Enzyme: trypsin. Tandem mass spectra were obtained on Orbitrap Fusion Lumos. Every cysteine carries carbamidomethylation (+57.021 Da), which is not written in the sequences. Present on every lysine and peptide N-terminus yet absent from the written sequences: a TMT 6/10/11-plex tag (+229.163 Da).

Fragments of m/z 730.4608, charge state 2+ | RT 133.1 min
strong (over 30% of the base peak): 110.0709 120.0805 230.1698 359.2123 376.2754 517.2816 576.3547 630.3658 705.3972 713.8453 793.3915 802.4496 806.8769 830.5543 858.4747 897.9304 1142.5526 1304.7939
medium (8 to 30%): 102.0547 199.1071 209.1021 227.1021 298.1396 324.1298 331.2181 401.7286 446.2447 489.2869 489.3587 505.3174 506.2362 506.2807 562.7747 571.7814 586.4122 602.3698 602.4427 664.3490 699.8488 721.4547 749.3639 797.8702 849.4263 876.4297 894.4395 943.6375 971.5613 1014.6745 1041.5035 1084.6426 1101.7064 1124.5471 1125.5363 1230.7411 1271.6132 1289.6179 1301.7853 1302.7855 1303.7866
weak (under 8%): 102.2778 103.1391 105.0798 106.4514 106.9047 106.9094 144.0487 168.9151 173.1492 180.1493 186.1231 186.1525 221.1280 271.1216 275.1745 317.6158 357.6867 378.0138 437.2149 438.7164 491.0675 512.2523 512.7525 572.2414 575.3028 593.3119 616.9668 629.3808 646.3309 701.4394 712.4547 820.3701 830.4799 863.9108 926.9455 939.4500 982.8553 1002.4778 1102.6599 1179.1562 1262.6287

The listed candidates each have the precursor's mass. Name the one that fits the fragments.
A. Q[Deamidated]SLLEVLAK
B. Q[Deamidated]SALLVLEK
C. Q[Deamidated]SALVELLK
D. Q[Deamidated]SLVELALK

The answer is C.

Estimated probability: 99%
Labelled peaks: immonium E = 102.05; intact tag = 230.17; a1+ = 331.22; b1+ = 359.21; y1+ = 376.28; b2+ = 446.24; a3+ = 489.29; y2+ = 489.36; b3+ = 517.28; a4+ = 602.37; y3+ = 602.44; b4+ = 630.37; precursor-H2O++ = 721.45; a6+ = 830.48; y5+ = 830.55; b6+ = 858.47; y6+ = 943.64; b7+ = 971.56; y7+ = 1014.67; b8+ = 1084.64; y8+ = 1101.71